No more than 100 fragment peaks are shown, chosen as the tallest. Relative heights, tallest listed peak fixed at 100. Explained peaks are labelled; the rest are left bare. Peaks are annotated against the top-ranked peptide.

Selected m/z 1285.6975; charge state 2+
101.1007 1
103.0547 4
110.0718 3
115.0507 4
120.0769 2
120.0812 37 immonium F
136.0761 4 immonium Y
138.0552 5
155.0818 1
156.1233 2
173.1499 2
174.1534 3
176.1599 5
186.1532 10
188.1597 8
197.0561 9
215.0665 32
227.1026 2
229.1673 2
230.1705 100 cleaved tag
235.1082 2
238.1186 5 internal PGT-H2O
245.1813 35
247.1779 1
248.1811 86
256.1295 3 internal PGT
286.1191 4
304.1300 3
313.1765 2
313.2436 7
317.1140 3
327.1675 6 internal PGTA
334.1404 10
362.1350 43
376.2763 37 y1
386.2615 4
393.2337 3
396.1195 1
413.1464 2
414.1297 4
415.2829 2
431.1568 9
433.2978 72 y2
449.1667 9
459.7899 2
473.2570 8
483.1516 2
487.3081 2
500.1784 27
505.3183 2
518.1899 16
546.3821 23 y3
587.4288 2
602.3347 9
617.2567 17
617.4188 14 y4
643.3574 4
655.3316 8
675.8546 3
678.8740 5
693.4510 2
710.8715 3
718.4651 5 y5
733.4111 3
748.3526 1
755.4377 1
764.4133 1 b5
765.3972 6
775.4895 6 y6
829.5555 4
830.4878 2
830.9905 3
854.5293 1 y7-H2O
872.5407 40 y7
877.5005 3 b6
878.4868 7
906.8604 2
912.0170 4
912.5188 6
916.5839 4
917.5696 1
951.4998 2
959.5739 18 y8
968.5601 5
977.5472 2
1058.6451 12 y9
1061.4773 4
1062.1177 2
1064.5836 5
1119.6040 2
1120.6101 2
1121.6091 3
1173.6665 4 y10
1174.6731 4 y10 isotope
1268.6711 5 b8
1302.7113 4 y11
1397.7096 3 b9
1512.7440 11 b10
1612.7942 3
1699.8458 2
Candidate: [+229.1629]-NFSSVLYK[+100.0160]EDVSPGTAIGK[+229.1629]
Certainty: good
Other candidates: none close
PTMs: a TMT 6/10/11-plex tag on the N-terminus, succinylation on K8 and a TMT 6/10/11-plex tag on K19
Calculated monoisotopic mass: 2569.3681 Da
Mass error: +4.8 ppm
Protein match: Nebulin (Neb, A0A571BF58)
Position in protein: 6907-6925
Neutral mass: 2569.380 Da
Stretches of unproven order: N1-V5, Y7-K8

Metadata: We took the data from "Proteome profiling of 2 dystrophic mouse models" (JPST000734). Species sampled: Mus musculus. Experimental condition: strain: C57BL/6 background; material: tibialis anterior muscle; health: mixed: healthy and Duchenne muscular dystrophy models; multiplexed genotypes: wild type, mdx, mdx52 (3 mice each); fraction: IEF fraction 24. enzyme=trypsin. MS/MS on Q Exactive, fragmentation by HCD.